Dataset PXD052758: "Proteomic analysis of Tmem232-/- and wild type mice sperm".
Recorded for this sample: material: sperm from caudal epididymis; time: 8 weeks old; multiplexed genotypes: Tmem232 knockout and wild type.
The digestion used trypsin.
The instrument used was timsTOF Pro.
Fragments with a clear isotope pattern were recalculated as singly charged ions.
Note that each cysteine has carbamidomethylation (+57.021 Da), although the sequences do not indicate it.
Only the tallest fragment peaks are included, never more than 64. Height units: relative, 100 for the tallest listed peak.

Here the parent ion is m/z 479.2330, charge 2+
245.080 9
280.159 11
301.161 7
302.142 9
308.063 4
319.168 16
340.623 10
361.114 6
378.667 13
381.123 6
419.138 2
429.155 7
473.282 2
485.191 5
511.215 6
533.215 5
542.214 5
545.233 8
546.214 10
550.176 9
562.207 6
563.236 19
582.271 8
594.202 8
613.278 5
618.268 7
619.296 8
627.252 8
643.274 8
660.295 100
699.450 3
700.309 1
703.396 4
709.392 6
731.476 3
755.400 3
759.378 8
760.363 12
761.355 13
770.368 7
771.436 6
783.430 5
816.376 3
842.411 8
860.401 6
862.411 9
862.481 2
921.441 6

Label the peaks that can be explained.
280.16: b3-18, 301.16: y3-18, 302.14: y3-17, 319.17: y3, 429.16: int. PEDS, 546.21: y5-17, 563.24: y5, 660.30: y6, 860.40: y8

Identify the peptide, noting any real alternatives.
PTVPEDSGR, probability 0.99